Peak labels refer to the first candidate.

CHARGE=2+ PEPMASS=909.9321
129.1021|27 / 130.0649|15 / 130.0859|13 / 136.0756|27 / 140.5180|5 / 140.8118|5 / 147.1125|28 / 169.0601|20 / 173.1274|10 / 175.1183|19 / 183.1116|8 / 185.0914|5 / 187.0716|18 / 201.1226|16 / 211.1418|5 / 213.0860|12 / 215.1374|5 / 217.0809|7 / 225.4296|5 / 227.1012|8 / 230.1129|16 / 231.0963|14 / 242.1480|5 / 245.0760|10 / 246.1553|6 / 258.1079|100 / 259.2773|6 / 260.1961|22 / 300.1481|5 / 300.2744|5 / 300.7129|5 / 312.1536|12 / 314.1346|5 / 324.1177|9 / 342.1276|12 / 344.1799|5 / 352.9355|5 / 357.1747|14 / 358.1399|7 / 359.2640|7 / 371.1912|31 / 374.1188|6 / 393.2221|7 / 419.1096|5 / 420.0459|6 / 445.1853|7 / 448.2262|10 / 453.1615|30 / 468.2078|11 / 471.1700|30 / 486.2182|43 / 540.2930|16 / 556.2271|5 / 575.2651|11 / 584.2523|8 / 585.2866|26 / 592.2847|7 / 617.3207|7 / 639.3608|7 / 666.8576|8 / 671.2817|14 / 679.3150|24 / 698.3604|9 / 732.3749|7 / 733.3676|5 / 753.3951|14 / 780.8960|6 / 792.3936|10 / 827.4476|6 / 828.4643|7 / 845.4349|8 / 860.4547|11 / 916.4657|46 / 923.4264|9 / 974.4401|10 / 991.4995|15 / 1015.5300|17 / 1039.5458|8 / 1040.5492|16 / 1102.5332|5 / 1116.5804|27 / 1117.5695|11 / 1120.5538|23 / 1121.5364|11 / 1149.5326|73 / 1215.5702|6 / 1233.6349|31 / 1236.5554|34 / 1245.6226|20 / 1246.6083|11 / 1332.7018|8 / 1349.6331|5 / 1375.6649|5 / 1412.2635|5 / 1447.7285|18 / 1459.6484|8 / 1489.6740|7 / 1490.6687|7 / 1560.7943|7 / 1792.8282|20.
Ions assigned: 175.1183 is y1, 246.1553 is y2, 393.2221 is y3, 540.2930 is y4, 639.3608 is y5, 753.3951 is y6, 916.4657 is y7, 1015.5300 is y8, 1116.5804 is y9, 1245.6226 is y10, 1489.6740 is y12, 201.1226 is b2, 445.1853 is b4, 679.3150 is y11-NH3^2, 183.1116 is b2-H2O, 312.1536 is b3-H2O, 556.2271 is b5-H2O, 173.1274 is a2, 374.1188 is internal EDE, 136.0756 is Imm-Y, 1490.6687 is y12 13C
Peptide candidates:
1) LSEDEETVYNVFFAR (99%)
PTMs: none
Precursor mass error: +1.3 ppm
Share of listed intensity explained: 22%
Bonds covered: 13 of 14
Organism: Homo sapiens
Residues whose order the peaks leave open: L1-S2

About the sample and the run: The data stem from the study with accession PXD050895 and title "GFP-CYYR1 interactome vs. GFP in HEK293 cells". The specimen is from Homo sapiens. The proteins had been digested by trypsin. Instrument and fragmentation method: Q Exactive HF-X, HCD.